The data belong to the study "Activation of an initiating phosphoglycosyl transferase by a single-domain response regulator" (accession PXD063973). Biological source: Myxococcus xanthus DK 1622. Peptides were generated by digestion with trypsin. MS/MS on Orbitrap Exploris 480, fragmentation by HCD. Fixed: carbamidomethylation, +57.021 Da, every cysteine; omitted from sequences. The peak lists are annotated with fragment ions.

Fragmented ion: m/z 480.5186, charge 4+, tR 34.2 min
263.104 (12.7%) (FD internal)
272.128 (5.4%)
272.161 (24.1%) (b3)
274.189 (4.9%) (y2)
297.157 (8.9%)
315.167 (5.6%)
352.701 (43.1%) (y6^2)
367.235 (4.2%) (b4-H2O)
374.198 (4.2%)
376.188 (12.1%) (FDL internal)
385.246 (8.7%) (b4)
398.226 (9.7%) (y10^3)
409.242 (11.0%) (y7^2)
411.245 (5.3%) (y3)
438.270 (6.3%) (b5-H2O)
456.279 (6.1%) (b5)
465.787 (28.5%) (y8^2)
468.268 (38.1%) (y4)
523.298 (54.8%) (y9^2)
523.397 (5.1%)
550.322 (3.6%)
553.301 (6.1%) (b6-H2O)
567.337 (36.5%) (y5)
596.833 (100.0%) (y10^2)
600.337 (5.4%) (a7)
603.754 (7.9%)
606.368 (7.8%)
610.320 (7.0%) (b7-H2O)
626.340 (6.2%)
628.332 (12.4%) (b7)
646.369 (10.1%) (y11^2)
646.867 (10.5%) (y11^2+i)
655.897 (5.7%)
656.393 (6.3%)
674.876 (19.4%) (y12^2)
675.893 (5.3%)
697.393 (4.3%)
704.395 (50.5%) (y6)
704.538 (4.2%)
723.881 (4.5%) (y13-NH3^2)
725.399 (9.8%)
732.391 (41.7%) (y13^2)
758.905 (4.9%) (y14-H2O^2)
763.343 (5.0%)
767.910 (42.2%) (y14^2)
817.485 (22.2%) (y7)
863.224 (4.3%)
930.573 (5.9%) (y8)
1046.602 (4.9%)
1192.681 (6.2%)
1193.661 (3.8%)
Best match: TVALAN(+0.98)GVFDLLHVGHVR
Est. probability: 99%
Molecular formula: C87H139N25O24
Matched intensity: 85%
Bonds covered: 14 of 17
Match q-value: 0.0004
Source protein: D-beta-D-heptose 1-phosphate adenosyltransferase (MXAN_4709, Q1D3A2)
Location: 26-43
Species: Myxococcus xanthus
Observed mass: 1918.045 Da
Stretches of unproven order: T1-A3, V17-R18